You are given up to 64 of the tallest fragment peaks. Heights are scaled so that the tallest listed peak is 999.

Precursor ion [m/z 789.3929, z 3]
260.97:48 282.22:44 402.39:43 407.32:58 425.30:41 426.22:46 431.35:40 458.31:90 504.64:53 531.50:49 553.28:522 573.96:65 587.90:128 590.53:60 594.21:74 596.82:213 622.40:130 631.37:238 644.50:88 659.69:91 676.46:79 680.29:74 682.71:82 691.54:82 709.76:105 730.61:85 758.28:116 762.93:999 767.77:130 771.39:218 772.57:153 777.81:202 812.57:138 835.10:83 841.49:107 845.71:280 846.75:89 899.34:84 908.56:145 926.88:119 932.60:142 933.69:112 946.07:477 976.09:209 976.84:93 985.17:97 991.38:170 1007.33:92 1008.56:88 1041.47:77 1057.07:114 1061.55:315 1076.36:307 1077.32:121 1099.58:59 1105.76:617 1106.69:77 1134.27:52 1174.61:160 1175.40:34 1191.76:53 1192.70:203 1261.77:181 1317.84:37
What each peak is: 682.71 = y6, 845.71 = y7, 1105.76 = y9, 553.28 = y9++, 1192.70 = y10, 676.46 = b7, 932.60 = b10, 1061.55 = b11, 531.50 = b11++, 1174.61 = b12, 587.90 = b12++, 1261.77 = b13, 631.37 = b13++, 680.29 = b14++, 1057.07 = b20++, 282.22 = b3-H2O, 622.40 = b13-H2O++, 846.75 = y7 iso1
Rank 1: LDAGDGFQGAEISPYYDSLLVK[Label:13C(6)15N(2)] (very likely, 90%)
Calculated mass: 2365.1569 Da; Share of listed intensity explained: 37%; From protein: Pyruvate carboxylase (pycA, A0A0H3JRU9); Location: 376-397; Protein's organism: Staphylococcus aureus; Precursor neutral mass: 2365.157 Da

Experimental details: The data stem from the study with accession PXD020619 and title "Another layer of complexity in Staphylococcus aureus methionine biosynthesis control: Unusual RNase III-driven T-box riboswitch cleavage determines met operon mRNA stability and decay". Organism(s): Staphylococcus aureus subsp. aureus str. Newman. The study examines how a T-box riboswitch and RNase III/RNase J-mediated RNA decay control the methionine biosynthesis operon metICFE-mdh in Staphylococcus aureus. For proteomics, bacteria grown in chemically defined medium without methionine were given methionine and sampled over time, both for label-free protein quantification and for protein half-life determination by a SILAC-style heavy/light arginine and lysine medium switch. Sample conditions: strain: Newman; material: cells; medium: chemically defined medium without methionine; treatment: methionine addition after methionine deprivation; dose: 10 mM methionine. Protein digestion was performed with trypsin. Expect fragment mass errors of up to 0.5 m/z.